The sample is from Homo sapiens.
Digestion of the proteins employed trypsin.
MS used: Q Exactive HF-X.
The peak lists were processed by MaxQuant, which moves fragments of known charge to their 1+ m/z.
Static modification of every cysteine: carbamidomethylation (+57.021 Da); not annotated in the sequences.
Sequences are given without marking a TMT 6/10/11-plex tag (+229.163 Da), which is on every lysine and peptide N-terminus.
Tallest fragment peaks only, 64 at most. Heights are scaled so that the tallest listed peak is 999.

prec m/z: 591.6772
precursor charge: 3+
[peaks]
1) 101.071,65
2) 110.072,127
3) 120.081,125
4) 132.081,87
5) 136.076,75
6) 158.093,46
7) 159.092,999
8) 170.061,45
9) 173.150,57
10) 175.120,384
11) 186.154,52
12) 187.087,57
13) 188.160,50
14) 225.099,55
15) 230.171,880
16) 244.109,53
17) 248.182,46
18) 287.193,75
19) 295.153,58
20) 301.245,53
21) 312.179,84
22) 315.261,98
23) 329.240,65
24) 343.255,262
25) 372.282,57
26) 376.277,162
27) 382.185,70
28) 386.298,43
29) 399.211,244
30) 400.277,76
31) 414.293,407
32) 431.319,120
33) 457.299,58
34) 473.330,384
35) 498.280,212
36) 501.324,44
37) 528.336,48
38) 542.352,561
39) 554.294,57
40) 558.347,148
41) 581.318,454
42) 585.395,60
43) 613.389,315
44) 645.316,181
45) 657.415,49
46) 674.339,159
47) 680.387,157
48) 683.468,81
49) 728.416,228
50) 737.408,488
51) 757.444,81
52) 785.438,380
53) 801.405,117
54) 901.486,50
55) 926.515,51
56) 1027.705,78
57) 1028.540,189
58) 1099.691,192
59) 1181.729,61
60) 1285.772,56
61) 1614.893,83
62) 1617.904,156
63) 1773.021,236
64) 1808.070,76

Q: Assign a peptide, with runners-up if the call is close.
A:
1. VQAVKDWANQR (0.99)

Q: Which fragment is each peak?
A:
* 175.120 = y1
* 674.339 = y5
* 329.240 = b1
* 457.299 = b2
* 528.336 = b3
* 1099.691 = b6
* 1285.772 = b7
* 158.093 = y1-NH3
* 399.211 = y3-H2O
* 301.245 = a1
* 1773.021 = precursor
* 101.071 = imm(Q)
* 159.092 = imm(W)
* 230.171 = whole tag

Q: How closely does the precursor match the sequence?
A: We calculate m/z 591.6772, so the error is -0.1 ppm.

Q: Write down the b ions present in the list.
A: b1, b2, b3, b6 and b7.

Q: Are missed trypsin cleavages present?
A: missed=1; after K5.

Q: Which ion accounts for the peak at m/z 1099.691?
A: The peak at m/z 1099.691 is the ion b6, which here means the first 6 residues (VQAVKD), charge 1+.